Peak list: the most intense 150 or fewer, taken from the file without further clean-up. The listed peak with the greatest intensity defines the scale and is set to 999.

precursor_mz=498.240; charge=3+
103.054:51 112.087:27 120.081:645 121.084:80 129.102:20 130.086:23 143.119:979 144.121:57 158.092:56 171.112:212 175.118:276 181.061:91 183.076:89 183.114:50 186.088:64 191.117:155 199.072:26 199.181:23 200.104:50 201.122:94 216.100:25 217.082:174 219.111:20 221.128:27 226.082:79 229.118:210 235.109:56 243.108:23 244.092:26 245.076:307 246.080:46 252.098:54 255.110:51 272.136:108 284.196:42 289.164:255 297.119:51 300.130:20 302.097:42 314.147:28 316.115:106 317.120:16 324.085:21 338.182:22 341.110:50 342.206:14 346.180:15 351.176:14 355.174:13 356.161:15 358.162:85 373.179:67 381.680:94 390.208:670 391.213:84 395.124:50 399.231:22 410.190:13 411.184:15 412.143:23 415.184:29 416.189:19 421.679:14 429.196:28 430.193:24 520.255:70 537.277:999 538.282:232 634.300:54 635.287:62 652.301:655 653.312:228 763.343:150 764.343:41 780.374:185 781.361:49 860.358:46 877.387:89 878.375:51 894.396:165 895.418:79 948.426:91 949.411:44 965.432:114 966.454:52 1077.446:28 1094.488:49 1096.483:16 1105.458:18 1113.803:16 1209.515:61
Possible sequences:
* GLIDEANQDFTNR - high
Calculated monoisotopic mass: 1491.6954 Da; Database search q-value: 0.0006; Protein: Fibrinogen alpha chain (Fga, E9PV24); Position in protein: 73-85; Species: Mus musculus; Measured neutral mass: 1491.698 Da; Residues whose order the peaks leave open: G1-L2
Labelled peaks:
m/z 537.277: y4
m/z 143.119: a2
m/z 390.208: y3
m/z 652.301: y5
m/z 120.081: imm. F
m/z 245.076: internal DE
m/z 175.118: y1
m/z 289.164: y2
m/z 538.282: y4 isotope
m/z 171.112: b2
m/z 229.118: internal ID
m/z 780.374: y6
m/z 217.082: internal DE-CO
m/z 894.396: y7
m/z 763.343: y6-NH3
m/z 965.432: y8
m/z 272.136: y2-NH3
m/z 316.115: internal DEA
m/z 381.680: y6-H2O²⁺
m/z 201.122: internal ID-CO
m/z 948.426: y8-NH3
m/z 877.387: y7-NH3
m/z 358.162: internal IDE
m/z 391.213: y3 isotope
m/z 121.084: imm. F isotope
m/z 520.255: y4-NH3
m/z 373.179: y3-NH3
m/z 186.088: internal AN
m/z 635.287: y5-NH3
m/z 1209.515: y10
m/z 144.121: a2 isotope
m/z 158.092: y1-NH3
m/z 634.300: y5-H2O
m/z 1094.488: y9
m/z 246.080: internal DE isotope
m/z 284.196: b3
m/z 764.343: y6-NH3 isotope
m/z 1077.446: y9-NH3
m/z 314.147: internal ANQ
m/z 429.196: internal IDEA
m/z 112.087: imm. R-NH3
m/z 244.092: internal QD
m/z 216.100: internal TN
m/z 243.108: internal NQ
m/z 399.231: b4
m/z 317.120: internal DEA isotope

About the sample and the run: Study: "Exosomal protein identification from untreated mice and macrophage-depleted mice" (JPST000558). Sample species: Mus musculus. The sample: material: plasma-derived exosomes; treatment: macrophage depletion. Proteins were proteolysed with trypsin. What were the spectra measured on? Q Exactive.